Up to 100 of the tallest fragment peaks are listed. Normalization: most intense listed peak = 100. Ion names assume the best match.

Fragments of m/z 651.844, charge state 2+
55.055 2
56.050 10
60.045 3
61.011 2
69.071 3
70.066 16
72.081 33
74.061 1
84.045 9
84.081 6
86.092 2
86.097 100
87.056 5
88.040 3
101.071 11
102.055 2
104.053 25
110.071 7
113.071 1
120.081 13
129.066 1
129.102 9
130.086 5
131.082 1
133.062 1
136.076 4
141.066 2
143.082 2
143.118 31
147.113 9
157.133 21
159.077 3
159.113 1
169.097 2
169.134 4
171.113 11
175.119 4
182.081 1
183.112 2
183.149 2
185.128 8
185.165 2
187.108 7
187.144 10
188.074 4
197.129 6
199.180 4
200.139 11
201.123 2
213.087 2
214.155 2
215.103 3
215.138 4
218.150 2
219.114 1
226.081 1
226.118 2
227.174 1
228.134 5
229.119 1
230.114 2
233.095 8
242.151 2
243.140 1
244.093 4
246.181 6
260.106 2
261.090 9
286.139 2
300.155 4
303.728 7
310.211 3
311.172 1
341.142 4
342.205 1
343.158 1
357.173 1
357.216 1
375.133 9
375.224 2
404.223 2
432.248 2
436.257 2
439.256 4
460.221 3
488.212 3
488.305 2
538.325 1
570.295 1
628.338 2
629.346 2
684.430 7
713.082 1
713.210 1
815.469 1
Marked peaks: {"y1 +K": 147.113, "y2 +V": 246.181, "y3 +E": 375.224, "y4 +L": 488.305, "y6 +PV": 684.430, "y7 +M": 815.469, "b2 +ME": 261.090, "b3 +N": 375.133, "b4 +I": 488.212, "y1-H2O": 129.102, "y1-NH3": 130.086, "y3-H2O": 357.216, "a2": 233.095, "a4": 460.221, "PV-CO internal": 169.134, "PV internal": 197.129, "NI-CO internal": 200.139, "EV-CO internal": 201.123, "EN-H2O internal": 226.081, "NI internal": 228.134, "EV internal": 229.119, "EN internal": 244.093, "PVL internal": 310.211, "PVLE internal": 439.256, "PVLEV internal": 538.325, "Imm-P": 70.066, "Imm-V": 72.081, "Imm-E-H2O": 84.045, "Imm-K-NH3": 84.081, "Imm-L/I": 86.097, "Imm-N": 87.056, "Imm-E": 102.055, "Imm-M": 104.053}
Suggested sequence: MENIMPVLEVK
Confidence in the match: 90%
Elemental formula: C57H99N13O17S2 | Calculated monoisotopic mass: 1301.6723 Da | Explained intensity: 56% | Protein: Small ribosomal subunit protein uS7 (rpsG, A0A3F3HFN4) | Position in protein: 66-76 | Protein's organism: Fructobacillus tropaeoli | Measured neutral mass: 1301.673 Da | Residues whose order the peaks leave open: M1-E2, P6-V7

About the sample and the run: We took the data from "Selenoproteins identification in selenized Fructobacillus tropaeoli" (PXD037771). The specimen is from Fructobacillus tropaeoli. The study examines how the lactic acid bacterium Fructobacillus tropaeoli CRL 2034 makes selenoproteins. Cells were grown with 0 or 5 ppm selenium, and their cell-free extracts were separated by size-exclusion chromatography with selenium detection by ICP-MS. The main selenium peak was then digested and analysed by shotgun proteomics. The proteins were cleaved with trypsin. Instrument: Q Exactive HF (fragmentation by HCD).